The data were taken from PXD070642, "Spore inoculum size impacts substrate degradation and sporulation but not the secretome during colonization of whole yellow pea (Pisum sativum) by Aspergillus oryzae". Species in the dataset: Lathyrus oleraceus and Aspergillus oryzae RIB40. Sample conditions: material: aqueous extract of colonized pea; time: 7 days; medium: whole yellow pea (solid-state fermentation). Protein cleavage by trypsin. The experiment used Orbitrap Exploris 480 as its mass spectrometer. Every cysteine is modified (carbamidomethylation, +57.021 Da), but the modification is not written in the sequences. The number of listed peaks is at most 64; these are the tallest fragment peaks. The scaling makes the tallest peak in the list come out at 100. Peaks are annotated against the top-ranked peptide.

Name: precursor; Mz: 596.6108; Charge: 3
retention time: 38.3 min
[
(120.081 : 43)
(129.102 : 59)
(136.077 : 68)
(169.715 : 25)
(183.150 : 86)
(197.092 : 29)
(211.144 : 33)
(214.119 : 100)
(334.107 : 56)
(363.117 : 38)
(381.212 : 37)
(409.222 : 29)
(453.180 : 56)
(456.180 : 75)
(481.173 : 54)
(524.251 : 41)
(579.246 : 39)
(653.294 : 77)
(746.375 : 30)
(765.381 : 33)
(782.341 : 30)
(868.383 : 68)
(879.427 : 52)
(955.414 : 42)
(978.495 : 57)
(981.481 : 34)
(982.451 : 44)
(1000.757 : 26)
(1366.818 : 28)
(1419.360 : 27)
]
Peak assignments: 120.08 (imm. F); 409.22 (y3); 524.25 (y4); 653.29 (y5); 746.38 (b6); 868.38 (y8); 955.41 (y9)
Candidate sequences:
1. KIDFQNSSSGAEDSFR - 0.90
Mods: none
Molecular formula: C75H114N22O29
Mass error: -0.9 ppm
Bonds covered: 6 of 15
Protein match: DNA, SC111 (AO090701000238, Q2U8Z1)
Observed mass: 1786.811 Da
Order not fixed by the main ion series: K1-N6, S9-A11, S14-R16